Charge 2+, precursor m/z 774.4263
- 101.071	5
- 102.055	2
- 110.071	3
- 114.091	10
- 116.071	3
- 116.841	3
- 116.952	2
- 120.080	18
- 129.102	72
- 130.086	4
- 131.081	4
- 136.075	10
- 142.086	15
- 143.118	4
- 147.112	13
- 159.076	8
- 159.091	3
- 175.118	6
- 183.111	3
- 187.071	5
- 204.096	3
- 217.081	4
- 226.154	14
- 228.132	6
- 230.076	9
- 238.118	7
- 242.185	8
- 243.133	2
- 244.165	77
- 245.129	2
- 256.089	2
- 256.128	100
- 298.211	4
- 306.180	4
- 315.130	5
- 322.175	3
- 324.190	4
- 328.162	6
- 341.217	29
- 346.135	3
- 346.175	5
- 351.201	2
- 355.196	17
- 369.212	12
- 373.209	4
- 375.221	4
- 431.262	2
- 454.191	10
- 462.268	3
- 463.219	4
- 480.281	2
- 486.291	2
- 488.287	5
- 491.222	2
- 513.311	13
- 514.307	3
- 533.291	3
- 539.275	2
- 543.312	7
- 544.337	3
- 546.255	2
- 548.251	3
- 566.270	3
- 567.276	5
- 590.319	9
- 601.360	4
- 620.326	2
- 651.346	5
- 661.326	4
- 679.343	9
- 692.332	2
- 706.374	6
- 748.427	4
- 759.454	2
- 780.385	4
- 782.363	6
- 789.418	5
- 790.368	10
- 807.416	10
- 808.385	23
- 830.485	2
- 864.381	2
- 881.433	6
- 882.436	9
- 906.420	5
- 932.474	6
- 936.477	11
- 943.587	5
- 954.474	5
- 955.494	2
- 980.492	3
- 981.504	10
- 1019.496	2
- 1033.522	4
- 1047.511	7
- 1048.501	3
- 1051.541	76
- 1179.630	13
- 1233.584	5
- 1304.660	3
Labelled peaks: 147.112 (y1+ +K), 244.165 (y2+ +P), 373.209 (y3+ +E), 486.291 (y4+ +L), 543.312 (y5+ +G), 706.374 (y6+ +Y), 807.416 (y7+ +T), 1051.541 (y9+ +PF), 1179.630 (y10+ +K), 590.319 (y10++), 142.086 (b1+ +[Formyl]-L), 256.128 (b2+ +N), 369.212 (b3+ +I), 129.102 (y1-H2O+), 130.086 (y1-NH3+), 226.154 (y2-H2O+), 355.196 (y3-H2O+), 789.418 (y7-H2O+), 936.477 (y8-H2O+), 1033.522 (y9-H2O+), 238.118 (b2-H2O+), 351.201 (b3-H2O+), 480.281 (b4-NH3+), 114.091 (a1+), 228.132 (a2+), 341.217 (a3+), 242.185 (internal IK), 243.133 (internal LE), 245.129 (internal PF), 328.162 (internal PFT-H2O), 346.175 (internal PFT), 463.219 (internal YGLE), 679.343 (internal PFTYGL), 102.055 (imm E), 120.080 (imm F), 136.075 (imm Y)
Top candidate: [Formyl]-LNIKPFTYGLEPK
Estimated confidence: fairly high
Calculated mass: 1546.8395 Da; Precursor error: -1.0 ppm; Share of listed intensity explained: 67%; Species: Dictyostelium discoideum

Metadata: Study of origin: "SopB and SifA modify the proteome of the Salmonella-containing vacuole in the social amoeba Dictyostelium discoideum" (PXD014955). The study's record names Dictyostelium discoideum and Salmonella enterica subsp. enterica serovar Typhimurium str. 14028S. Sample details: fraction: gel slice 7. Proteins were proteolysed with trypsin. Measured on Q Exactive (HCD).